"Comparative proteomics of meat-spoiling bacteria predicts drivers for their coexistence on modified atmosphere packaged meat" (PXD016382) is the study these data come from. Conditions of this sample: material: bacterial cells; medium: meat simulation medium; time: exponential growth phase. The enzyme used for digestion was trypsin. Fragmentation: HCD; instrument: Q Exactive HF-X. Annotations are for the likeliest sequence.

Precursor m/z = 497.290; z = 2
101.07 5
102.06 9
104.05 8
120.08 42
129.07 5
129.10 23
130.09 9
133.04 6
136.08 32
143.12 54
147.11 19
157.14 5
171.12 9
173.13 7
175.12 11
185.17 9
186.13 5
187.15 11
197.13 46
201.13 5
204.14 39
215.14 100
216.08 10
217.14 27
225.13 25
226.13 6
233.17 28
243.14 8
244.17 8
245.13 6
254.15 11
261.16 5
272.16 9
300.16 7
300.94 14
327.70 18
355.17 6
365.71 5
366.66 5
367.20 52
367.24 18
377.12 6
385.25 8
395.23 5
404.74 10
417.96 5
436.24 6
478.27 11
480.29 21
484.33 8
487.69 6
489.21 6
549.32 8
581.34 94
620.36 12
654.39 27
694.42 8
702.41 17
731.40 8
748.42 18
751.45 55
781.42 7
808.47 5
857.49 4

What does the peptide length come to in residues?
A total of 9 residues.

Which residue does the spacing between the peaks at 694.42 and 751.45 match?
The spacing comes out at 57.03. That corresponds to glycine (G), residue mass 57.02.

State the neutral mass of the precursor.
992.565 Da, i.e. (m/z − 1.00728) × 2.

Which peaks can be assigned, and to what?
102.06 = a1, 129.10 = y1-H2O, 130.09 = y1-NH3, 136.08 = Imm-Y, 143.12 = int. LG-CO, 147.11 = y1, 171.12 = int. LG, 186.13 = y2-H2O, 204.14 = y2, 215.14 = a2, 225.13 = b2-H2O, 243.14 = b2, 272.16 = a3, 300.16 = b3, 385.25 = int. LGIT, 395.23 = b4-H2O, 480.29 = y4, 581.34 = y5, 694.42 = y6, 751.45 = y7

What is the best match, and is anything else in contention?
1. ELGITLYGK | 0.99